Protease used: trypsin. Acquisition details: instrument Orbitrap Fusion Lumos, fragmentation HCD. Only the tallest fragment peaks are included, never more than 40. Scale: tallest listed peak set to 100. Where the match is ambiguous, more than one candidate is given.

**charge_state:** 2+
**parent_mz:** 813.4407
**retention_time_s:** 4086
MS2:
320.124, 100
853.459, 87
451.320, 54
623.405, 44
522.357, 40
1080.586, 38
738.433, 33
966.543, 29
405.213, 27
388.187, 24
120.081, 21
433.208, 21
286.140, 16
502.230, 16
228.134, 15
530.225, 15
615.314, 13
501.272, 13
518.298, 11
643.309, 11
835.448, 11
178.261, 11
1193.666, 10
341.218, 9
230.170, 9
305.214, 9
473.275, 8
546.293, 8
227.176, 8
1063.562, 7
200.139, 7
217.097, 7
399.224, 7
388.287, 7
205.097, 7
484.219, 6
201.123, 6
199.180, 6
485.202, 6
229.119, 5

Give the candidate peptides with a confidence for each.
FGDLLNIDDTAK(tmtpro) (very strong)

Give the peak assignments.
immonium F 120.081
int LL-CO 199.180
int LN-CO 200.139
int DL-CO 201.123
b2 205.097
int LL 227.176
int LN 228.134
int DL 229.119
int GDL 286.140
cleaved tag 305.214
b3 320.124
int LLN 341.218
int GDLL 399.224
a4 405.213
b4 433.208
y1 451.320
a5 518.298
y2 522.357
b5 546.293
y3 623.405
b6-NH3 643.309
y4 738.433
y5-H2O 835.448
y5 853.459
y6 966.543
y7-NH3 1063.562
y7 1080.586
y8 1193.666

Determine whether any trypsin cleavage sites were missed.
Count: 0.